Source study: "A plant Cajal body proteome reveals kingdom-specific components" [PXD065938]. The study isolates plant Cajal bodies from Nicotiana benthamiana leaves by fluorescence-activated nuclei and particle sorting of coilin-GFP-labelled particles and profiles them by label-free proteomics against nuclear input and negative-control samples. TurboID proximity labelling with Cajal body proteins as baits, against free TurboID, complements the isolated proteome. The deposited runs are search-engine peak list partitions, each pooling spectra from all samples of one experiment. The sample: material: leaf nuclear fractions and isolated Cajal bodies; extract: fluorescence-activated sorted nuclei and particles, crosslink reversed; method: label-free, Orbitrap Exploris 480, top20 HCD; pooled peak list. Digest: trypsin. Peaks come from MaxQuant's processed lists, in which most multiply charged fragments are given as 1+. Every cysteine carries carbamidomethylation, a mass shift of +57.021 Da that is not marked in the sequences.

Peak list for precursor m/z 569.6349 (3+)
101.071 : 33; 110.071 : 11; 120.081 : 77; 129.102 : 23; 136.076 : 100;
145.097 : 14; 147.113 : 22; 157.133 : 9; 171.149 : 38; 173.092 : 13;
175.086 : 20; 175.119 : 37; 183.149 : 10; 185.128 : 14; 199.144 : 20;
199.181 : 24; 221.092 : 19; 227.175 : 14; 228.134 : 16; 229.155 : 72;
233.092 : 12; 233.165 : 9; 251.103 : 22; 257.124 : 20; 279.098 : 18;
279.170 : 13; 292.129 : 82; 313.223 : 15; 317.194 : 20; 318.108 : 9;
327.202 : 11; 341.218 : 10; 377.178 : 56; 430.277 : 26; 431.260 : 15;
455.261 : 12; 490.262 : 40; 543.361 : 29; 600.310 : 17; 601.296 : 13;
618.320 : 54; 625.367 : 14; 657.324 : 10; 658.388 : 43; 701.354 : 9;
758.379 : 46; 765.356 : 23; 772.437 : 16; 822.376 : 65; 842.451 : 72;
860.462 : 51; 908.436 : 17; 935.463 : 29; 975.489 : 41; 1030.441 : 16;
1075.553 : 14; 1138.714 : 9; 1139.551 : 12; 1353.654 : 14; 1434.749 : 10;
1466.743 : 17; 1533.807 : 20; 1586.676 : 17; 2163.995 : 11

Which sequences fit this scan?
{"VVQQIGFLGM[+15.9949]QISDR": "high, 99%"}

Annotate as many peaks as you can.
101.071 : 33 [imm(Q)]; 110.071 : 11 [?]; 120.081 : 77 [imm(F)]; 129.102 : 23 [?]; 136.076 : 100 [?];
145.097 : 14 [?]; 147.113 : 22 [?]; 157.133 : 9 [?]; 171.149 : 38 [a(2)]; 173.092 : 13 [?];
175.086 : 20 [?]; 175.119 : 37 [y(1)]; 183.149 : 10 [?]; 185.128 : 14 [?]; 199.144 : 20 [b(2)];
199.181 : 24 [?]; 221.092 : 19 [?]; 227.175 : 14 [?]; 228.134 : 16 [?]; 229.155 : 72 [?];
233.092 : 12 [?]; 233.165 : 9 [?]; 251.103 : 22 [?]; 257.124 : 20 [?]; 279.098 : 18 [?];
279.170 : 13 [?]; 292.129 : 82 [?]; 313.223 : 15 [?]; 317.194 : 20 [?]; 318.108 : 9 [?];
327.202 : 11 [b(3)]; 341.218 : 10 [?]; 377.178 : 56 [y(3)]; 430.277 : 26 [?]; 431.260 : 15 [?];
455.261 : 12 [b(4)]; 490.262 : 40 [y(4)]; 543.361 : 29 [?]; 600.310 : 17 [y(5)-H2O]; 601.296 : 13 [y(5)-NH3];
618.320 : 54 [y(5)]; 625.367 : 14 [b(6)]; 657.324 : 10 [?]; 658.388 : 43 [?]; 701.354 : 9 [y(6)-CH4SO];
758.379 : 46 [y(7)-CH4SO]; 765.356 : 23 [y(6)]; 772.437 : 16 [b(7)]; 822.376 : 65 [y(7)]; 842.451 : 72 [?];
860.462 : 51 [?]; 908.436 : 17 [?]; 935.463 : 29 [y(8)]; 975.489 : 41 [?]; 1030.441 : 16 [?];
1075.553 : 14 [y(10)-CH4SO]; 1138.714 : 9 [?]; 1139.551 : 12 [y(10)]; 1353.654 : 14 [?]; 1434.749 : 10 [?];
1466.743 : 17 [?]; 1533.807 : 20 [?]; 1586.676 : 17 [?]; 2163.995 : 11 [?]

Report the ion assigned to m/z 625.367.
At m/z 625.367: b(6), corresponding to the first 6 residues (VVQQIG), charge 1+.

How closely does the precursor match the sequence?
We calculate m/z 569.6347, so the error is +0.4 ppm.

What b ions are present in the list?
b2, b3, b4, b6 and b7.

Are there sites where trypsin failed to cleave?
No site was missed.